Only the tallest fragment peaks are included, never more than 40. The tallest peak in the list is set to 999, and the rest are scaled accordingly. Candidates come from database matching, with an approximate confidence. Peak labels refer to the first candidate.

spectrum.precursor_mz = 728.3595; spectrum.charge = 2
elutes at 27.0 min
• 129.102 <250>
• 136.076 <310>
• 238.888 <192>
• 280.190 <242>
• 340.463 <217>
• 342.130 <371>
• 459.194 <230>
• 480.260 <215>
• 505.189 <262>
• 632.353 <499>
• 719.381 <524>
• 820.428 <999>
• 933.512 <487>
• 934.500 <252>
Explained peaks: 632.353 (y5), 719.381 (y6 +S), 820.428 (y7 +T), 933.512 (y8 +L), 342.130 (b3-18), 505.189 (b4-18), 136.076 (Y immonium)
Candidate peptides:
1. EETYLTSPVFNR [strong]
Modified residues: none | Precursor mass error: +0.2 ppm | Explained intensity: 68% | Bonds covered: 4 of 11 | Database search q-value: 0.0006 | From protein: Trimethylamine methyltransferase (CPZ25_014175, A0A2A5TIU4) | Residues: 420-431

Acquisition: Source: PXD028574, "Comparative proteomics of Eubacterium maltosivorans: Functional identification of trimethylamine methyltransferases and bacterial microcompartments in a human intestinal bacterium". Sample from Eubacterium maltosivorans. Digestion enzyme: trypsin. Spectra from Orbitrap Exploris 480, fragmentation method HCD.